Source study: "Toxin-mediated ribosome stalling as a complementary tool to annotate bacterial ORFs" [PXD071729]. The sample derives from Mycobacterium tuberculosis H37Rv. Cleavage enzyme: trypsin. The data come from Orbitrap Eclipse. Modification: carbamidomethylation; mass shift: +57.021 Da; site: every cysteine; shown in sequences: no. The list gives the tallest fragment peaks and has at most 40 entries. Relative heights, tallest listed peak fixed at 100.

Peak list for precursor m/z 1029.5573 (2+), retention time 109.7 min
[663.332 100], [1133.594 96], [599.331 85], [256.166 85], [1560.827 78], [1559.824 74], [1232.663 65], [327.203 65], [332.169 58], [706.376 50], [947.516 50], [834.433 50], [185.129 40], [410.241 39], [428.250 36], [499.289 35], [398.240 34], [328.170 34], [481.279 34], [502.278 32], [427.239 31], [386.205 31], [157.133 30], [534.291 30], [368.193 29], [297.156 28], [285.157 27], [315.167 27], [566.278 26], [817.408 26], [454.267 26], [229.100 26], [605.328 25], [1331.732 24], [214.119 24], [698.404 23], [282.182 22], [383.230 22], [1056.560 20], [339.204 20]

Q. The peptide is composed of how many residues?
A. Residues: 20.

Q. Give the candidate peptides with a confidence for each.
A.
#1 ALAAATPMVVWLQTASTQAK: 0.99

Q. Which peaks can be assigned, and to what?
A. 1133.594 -> y10, 256.166 -> b3, 1560.827 -> y14 iso1, 1559.824 -> y14, 1232.663 -> y11, 327.203 -> b4, 706.376 -> y7, 947.516 -> y9, 834.433 -> y8, 185.129 -> b2, 499.289 -> b6, 398.240 -> b5, 328.170 -> int. PMV, 481.279 -> b6-H2O, 427.239 -> int. PMVV, 157.133 -> a2, 534.291 -> y5, 315.167 -> int. AAAT, 817.408 -> y8-NH3, 229.100 -> int. PM, 605.328 -> y6, 1331.732 -> y12, 214.119 -> int. AAA

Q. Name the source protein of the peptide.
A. PPE family immunomodulator PPE68 (PPE68, P9WHW9), residues 64 to 83.

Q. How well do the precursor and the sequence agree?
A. Compared with the calculated m/z (1029.5562), the error amounts to +1.0 ppm.